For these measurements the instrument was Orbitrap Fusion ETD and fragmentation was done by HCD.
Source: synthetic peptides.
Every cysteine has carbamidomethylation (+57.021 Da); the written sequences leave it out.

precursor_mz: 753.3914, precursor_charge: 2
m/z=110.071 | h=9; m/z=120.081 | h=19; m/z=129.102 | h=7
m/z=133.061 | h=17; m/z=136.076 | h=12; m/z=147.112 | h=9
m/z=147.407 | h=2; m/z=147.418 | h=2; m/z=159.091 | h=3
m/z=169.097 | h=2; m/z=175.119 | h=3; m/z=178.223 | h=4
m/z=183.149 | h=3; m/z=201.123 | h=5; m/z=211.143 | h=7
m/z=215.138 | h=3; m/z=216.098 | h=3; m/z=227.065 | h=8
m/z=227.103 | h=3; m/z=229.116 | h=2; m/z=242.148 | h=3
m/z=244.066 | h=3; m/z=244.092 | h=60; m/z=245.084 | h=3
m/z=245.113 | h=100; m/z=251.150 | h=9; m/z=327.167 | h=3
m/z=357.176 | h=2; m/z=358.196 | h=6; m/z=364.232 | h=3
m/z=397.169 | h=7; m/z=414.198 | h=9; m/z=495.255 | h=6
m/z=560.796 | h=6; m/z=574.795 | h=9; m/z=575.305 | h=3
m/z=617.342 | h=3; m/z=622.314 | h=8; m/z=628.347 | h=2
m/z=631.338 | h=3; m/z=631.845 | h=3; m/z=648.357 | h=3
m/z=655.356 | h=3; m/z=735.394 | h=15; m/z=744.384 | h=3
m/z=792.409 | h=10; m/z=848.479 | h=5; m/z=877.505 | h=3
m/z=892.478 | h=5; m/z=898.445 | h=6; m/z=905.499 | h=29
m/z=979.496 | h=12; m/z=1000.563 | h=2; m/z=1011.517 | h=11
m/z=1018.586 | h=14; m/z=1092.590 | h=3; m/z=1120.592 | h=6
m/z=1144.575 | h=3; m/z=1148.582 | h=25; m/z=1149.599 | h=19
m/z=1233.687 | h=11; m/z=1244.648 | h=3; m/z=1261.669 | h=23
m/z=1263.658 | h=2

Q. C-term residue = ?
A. Glutamate, symbol E.

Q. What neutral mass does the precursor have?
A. Multiplying (m/z − 1.00728) by 2 gives a neutral mass of 1504.768 Da.

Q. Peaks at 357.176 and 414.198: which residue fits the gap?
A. The difference is 57.022, which corresponds to glycine (G), residue mass 57.021.

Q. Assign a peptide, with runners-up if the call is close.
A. DQLGLSFHLHLPE
Reliability: high

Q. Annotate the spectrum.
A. [(110.071, "imm(H)"), (120.081, "imm(F)"), (183.149, "int LP-CO"), (201.123, "int LS"), (211.143, "int LP"), (216.098, "a2"), (227.065, "b2-NH3"), (227.103, "y2-H2O"), (242.148, "int QL"), (244.092, "b2"), (245.113, "y2"), (251.150, "int HL"), (357.176, "b3"), (358.196, "y3"), (364.232, "int LHL"), (397.169, "b4-NH3"), (414.198, "b4"), (495.255, "y4"), (574.795, "b10++"), (575.305, "y10++"), (631.338, "b11++"), (631.845, "y11++"), (744.384, "precursor-H2O++"), (898.445, "b8"), (979.496, "y8"), (1011.517, "b9"), (1092.590, "y9"), (1120.592, "a10"), (1148.582, "b10"), (1149.599, "y10"), (1233.687, "a11"), (1244.648, "b11-NH3"), (1261.669, "b11")]

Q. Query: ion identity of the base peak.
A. The ion y2 gives the peak at m/z 245.113; it corresponds to the last 2 residues (PE), charge 1+.

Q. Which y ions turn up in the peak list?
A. y2, y3, y4, y8, y9, y10 and y11.